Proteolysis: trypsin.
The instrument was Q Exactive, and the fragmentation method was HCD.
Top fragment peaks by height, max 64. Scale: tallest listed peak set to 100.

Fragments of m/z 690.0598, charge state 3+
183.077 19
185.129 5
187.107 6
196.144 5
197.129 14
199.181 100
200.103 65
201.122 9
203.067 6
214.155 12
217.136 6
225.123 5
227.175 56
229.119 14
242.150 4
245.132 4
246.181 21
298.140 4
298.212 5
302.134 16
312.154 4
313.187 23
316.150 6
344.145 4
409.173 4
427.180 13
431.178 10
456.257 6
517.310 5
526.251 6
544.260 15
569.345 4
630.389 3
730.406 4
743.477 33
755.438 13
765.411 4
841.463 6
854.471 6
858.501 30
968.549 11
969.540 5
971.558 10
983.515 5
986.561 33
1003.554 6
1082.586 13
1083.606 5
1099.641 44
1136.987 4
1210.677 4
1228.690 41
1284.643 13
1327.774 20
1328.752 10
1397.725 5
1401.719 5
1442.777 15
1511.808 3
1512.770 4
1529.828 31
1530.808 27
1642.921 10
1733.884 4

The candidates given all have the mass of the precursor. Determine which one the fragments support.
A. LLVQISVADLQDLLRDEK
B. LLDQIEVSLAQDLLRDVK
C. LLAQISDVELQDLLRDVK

LLAQISDVELQDLLRDVK, choice C. Tally of matched b and y ions: 1 for A, 9 for B and 18 for C.

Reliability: 99%
Peak assignments:
m/z 199.181: a2
m/z 200.103: AQ internal
m/z 227.175: b2
m/z 1099.641: y9
m/z 1228.690: y10
m/z 986.561: y8
m/z 743.477: y6
m/z 1529.828: y13
m/z 858.501: y7
m/z 313.187: LAQ internal
m/z 246.181: y2
m/z 1327.774: y11
m/z 302.134: SDV internal
m/z 1442.777: y12
m/z 229.119: VE internal
m/z 214.155: QI-28 internal
m/z 968.549: y8-18
m/z 431.178: SDVE internal
m/z 1642.921: y14
m/z 201.122: IS internal
m/z 203.067: SD internal
m/z 316.150: ISD internal
m/z 841.463: y7-17
m/z 854.471: b15^2+
m/z 185.129: LA internal
m/z 517.310: y4
m/z 298.212: b3
m/z 969.540: b9
m/z 1210.677: b11
m/z 298.140: ISD-18 internal
m/z 1512.770: y13-17
m/z 765.411: y13^2+
m/z 242.150: QI internal
m/z 344.145: DVE internal
m/z 1511.808: y13-18
m/z 630.389: y5
Further peaks fit a co-eluting peptide: IMMTFSVIPSPR (2+, m/z 689.87): b2 245.132, y4 456.257, y5 569.345, y7 755.438, y9 1003.554